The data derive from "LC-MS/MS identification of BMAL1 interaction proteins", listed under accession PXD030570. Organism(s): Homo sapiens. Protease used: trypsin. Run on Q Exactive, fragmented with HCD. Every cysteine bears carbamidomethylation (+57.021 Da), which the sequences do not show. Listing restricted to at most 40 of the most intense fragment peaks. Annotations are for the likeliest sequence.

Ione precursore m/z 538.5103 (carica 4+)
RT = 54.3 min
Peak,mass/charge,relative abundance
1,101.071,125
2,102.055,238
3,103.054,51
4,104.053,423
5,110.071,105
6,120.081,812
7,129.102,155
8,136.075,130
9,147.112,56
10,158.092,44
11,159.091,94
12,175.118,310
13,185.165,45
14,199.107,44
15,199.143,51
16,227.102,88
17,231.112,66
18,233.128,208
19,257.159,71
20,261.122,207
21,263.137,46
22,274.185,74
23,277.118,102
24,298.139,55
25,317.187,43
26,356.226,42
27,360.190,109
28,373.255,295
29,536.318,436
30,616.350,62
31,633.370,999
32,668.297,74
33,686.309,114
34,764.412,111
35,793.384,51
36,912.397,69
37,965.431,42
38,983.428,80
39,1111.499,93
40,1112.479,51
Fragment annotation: 175.12 [y1] | 274.19 [y2] | 373.26 [y3] | 536.32 [y4] | 633.37 [y5] | 317.19 [y5(2+)] | 764.41 [y6] | 686.31 [b5] | 912.40 [b7] | 1111.50 [b9] | 158.09 [y1-17] | 257.16 [y2-17] | 356.23 [y3-17] | 616.35 [y5-17] | 668.30 [b5-18] | 965.43 [b8-18] | 199.11 [internal PE-28] | 199.14 [internal VV] | 227.10 [internal PE] | 233.13 [internal PY-28] | 261.12 [internal PY] | 263.14 [internal YV] | 277.12 [internal FE] | 298.14 [internal PEA] | 360.19 [internal PYV] | 101.07 [imm Q] | 102.06 [imm E] | 104.05 [imm M] | 120.08 [imm F] | 136.08 [imm Y]
Leading candidate: (ac)-EKDRDPEAQFEMPYVVR [leaning, 80%] or EK(ac)DRDPEAQFEMPYVVR [doubtful, 10%]
Same sequence; the site is what is uncertain.